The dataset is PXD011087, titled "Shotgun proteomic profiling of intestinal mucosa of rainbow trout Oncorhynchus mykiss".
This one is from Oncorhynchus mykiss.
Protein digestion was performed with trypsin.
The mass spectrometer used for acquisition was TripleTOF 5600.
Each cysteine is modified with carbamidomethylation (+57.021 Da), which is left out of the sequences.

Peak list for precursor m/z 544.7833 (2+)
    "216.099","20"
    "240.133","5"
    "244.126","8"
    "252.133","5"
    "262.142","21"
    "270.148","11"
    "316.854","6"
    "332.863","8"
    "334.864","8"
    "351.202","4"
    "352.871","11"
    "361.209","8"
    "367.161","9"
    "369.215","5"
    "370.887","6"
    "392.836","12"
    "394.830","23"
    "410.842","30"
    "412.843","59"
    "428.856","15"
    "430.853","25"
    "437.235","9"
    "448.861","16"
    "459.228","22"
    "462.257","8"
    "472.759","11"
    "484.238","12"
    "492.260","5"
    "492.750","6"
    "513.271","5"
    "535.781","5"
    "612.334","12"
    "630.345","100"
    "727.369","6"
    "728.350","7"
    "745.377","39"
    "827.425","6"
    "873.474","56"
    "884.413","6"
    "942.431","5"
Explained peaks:
- 630.345: y6
- 873.474: y8
- 745.377: y7
- 459.228: b4
- 262.142: y2
- 216.099: b2
- 484.238: int PATVD
- 612.334: y6-H2O
- 437.235: y8 2+
- 244.126: y2-H2O
- 462.257: y4
- 361.209: y3
- 728.350: b7
- 727.369: y7-H2O
- 492.750: y9-NH3 2+
- 827.425: b8
- 535.781: parent-H2O 2+
- 369.215: int PATV
- 492.260: y9-H2O 2+
Proposed peptide: SQKDPATVDK, probability 0.99
Error: +1.0 ppm | Explained intensity: 56%